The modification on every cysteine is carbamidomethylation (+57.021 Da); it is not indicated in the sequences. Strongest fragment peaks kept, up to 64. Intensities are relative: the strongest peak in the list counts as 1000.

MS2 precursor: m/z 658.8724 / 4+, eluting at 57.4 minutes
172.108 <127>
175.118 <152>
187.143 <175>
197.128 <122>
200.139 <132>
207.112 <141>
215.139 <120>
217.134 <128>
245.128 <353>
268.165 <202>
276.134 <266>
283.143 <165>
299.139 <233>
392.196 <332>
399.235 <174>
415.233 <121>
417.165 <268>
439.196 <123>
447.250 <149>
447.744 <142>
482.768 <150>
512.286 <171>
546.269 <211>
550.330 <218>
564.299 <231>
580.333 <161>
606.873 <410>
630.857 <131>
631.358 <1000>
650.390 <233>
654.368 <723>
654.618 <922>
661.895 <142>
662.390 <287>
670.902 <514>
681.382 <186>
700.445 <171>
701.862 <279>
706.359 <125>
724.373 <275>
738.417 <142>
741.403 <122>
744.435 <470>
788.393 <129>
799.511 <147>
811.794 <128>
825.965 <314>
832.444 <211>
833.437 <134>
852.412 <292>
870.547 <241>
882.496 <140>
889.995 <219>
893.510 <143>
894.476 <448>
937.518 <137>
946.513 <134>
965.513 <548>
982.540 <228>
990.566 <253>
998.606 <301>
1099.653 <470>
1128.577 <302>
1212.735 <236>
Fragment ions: 631.36 (y17³⁺), 654.62 (parent-NH3⁴⁺), 654.37 (b6), 965.51 (b10-NH3), 670.90 (y12²⁺), 744.44 (y13²⁺), 1099.65 (y10), 894.48 (b9-NH3), 606.87 (y11²⁺), 825.97 (y14²⁺), 1128.58 (b11-NH3), 998.61 (y9), 662.39 (y12-NH3²⁺), 701.86 (b13-H2O²⁺), 724.37 (b7-NH3), 276.13 (int(FQ)), 870.55 (y8), 1212.74 (y11), 564.30 (b11-H2O²⁺), 982.54 (b10), 890.00 (y16²⁺), 550.33 (y10²⁺), 187.14 (int(LT-CO)), 700.45 (y6), 482.77 (b10-H2O²⁺), 447.25 (b9-H2O²⁺), 799.51 (y7), 661.90 (y12-H2O²⁺), 447.74 (b9-NH3²⁺), 811.79 (y22³⁺), 172.11 (a2), 439.20 (int(YFQ)), 197.13 (int(LT-H2O)), 741.40 (b7), 215.14 (int(LT))
Sequences that fit:
- QAGLRQSLGAYFQLTQAVRLGNLK (prob. 0.99)
Modifications: none
Calculated mass: 2631.4609 Da
Mass error: -0.2 ppm
Bonds covered: 13 of 23
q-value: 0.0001
Protein's organism: Drosophila melanogaster
Precursor neutral mass: 2631.460 Da
Residues whose order the peaks leave open: Q1-A2, G3-Q6, G9-A10, R19-K24

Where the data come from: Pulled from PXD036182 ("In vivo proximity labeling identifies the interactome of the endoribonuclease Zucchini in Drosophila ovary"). The sample under study is from Drosophila melanogaster. Conditions of this sample: material: ovary; genotype: transgenic Zucchini-TurboID; treatment: bait: Zucchini-TurboID; extract: streptavidin-enriched biotinylated peptides. Proteolytic enzyme: trypsin. Fragment spectra were generated by HCD and measured on Orbitrap Eclipse.